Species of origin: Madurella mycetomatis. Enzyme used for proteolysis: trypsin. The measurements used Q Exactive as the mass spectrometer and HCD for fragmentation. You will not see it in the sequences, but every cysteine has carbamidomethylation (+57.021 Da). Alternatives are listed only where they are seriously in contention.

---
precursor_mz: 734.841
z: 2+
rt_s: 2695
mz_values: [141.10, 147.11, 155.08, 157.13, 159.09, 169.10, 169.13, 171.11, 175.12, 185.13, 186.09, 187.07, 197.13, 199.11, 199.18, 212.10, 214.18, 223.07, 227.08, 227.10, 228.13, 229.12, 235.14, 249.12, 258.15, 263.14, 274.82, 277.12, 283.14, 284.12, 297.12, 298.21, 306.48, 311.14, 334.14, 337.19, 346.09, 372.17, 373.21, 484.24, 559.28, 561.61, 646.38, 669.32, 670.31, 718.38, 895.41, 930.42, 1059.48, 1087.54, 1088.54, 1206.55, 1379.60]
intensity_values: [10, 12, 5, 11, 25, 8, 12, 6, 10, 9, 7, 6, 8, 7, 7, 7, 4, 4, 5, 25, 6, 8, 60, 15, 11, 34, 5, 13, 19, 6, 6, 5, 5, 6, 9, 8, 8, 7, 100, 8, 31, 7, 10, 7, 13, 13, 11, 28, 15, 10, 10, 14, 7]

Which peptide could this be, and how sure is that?
  VYFEGWQGEPEK, 0.99

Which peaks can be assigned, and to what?
m/z 147.11: y1
m/z 159.09: imm W
m/z 186.09: int(QG)
m/z 187.07: int(EG)
m/z 199.11: int(EP-CO)
m/z 227.10: int(EP)
m/z 235.14: a2
m/z 249.12: int(FE-CO)
m/z 258.15: y2-H2O
m/z 263.14: b2
m/z 277.12: int(FE)
m/z 283.14: int(YF-CO)
m/z 284.12: int(GEP)
m/z 311.14: int(YF)
m/z 334.14: int(FEG)
m/z 372.17: int(GWQ)
m/z 373.21: y3
m/z 484.24: y4-H2O
m/z 559.28: y5
m/z 669.32: y6-H2O
m/z 670.31: y6-NH3
m/z 930.42: y8
m/z 1059.48: y9
m/z 1206.55: y10

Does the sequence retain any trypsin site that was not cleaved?
No missed cleavages.